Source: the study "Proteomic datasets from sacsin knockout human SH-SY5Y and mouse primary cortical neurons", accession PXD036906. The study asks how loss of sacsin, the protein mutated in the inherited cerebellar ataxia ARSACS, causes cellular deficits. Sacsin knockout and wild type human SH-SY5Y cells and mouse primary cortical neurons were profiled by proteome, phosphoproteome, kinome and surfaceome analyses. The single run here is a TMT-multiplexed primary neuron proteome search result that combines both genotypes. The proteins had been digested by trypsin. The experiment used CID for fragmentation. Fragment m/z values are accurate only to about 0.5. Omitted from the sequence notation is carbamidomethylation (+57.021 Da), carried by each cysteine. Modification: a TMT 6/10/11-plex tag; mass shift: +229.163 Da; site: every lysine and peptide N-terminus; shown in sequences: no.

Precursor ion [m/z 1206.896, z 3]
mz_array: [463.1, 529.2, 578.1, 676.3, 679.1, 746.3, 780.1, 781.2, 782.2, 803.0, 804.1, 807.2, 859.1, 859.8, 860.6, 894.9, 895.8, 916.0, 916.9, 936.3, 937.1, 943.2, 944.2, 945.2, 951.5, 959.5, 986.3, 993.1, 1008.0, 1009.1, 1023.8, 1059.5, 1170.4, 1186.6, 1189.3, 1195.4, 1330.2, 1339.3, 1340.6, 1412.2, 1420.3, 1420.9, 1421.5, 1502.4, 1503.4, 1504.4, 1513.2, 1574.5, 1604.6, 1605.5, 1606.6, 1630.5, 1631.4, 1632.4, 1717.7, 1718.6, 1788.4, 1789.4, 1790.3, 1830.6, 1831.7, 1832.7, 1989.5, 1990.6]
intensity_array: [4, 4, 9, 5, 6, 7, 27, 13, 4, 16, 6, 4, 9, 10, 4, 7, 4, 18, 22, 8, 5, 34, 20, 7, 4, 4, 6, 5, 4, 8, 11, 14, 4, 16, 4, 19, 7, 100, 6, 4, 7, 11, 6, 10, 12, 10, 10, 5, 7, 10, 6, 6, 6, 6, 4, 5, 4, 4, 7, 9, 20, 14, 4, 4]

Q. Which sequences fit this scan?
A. DLAFMEGPESGGAILISAGAGDCNIYTTDCQR
Assignment confidence: firm, 99%

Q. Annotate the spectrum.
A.
y3: 463.1
b3: 529.2
y4: 578.1
b4: 676.3
y5: 679.1
y6: 780.1
y6 isotope: 781.2
b14^2: 803.0
b15^2: 859.8
y16^2: 894.9
b16^2: 916.0
b6: 936.3
b6 isotope: 937.1
y7: 943.2
y7 isotope: 944.2
y17^2: 951.5
b17^2: 959.5
y18^2: 1008.0
b19^2: 1023.8
b20^2: 1059.5
y9: 1170.4
y12: 1502.4
b14: 1604.6
y14: 1630.5
y14 isotope: 1631.4
b15: 1717.7
y16: 1788.4
y16 isotope: 1789.4

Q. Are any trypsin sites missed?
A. None present.

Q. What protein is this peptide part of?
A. WD repeat-containing protein 47 (Wdr47, Q8CGF6), residues 714 to 745.